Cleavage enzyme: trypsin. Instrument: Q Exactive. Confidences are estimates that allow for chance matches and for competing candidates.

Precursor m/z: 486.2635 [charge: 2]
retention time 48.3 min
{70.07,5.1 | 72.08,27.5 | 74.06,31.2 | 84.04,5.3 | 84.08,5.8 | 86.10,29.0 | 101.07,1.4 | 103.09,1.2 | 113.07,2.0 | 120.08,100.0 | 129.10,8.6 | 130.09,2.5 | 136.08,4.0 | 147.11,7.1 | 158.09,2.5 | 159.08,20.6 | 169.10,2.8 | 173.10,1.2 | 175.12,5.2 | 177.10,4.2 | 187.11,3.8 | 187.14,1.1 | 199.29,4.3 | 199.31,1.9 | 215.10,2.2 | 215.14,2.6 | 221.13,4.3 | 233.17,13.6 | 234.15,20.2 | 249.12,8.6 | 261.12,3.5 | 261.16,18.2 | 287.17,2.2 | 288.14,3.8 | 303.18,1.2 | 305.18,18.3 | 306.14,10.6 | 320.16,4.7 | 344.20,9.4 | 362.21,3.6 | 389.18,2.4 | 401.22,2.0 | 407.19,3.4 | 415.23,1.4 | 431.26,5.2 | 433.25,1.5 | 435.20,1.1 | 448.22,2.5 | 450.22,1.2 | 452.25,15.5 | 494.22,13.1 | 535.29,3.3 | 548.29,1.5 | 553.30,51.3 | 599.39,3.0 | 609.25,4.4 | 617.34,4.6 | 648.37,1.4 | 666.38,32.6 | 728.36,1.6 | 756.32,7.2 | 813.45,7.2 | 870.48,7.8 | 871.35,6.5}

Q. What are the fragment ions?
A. 147.11 -> y1, 234.15 -> y2, 305.18 -> y3, 452.25 -> y4, 553.30 -> y5, 666.38 -> y6, 813.45 -> y7, 870.48 -> y8, 159.08 -> b2, 306.14 -> b3, 129.10 -> y1-H2O, 130.09 -> y1-NH3, 287.17 -> y3-H2O, 535.29 -> y5-H2O, 648.37 -> y6-H2O, 288.14 -> b3-H2O, 401.22 -> b4-H2O, 74.06 -> a1, 187.14 -> int. IT-CO, 215.14 -> int. IT, 221.13 -> int. TF-CO, 233.17 -> int. FI-CO, 249.12 -> int. TF, 261.16 -> int. FI, 320.16 -> int. TFA, 344.20 -> int. FIT-H2O, 362.21 -> int. FIT, 407.19 -> int. TFAS, 433.25 -> int. ITFA, 84.08 -> imm(K-NH3), 86.10 -> imm(L/I), 120.08 -> imm(F)

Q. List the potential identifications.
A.
1. TGFITFASK | 99%
Likely co-fragmented peptide: VDFDGMMR/2 at m/z 485.71, with 175.12 -> y1, 215.10 -> b2, 494.22 -> y4, 609.25 -> y5, 756.32 -> y6, 871.35 -> y7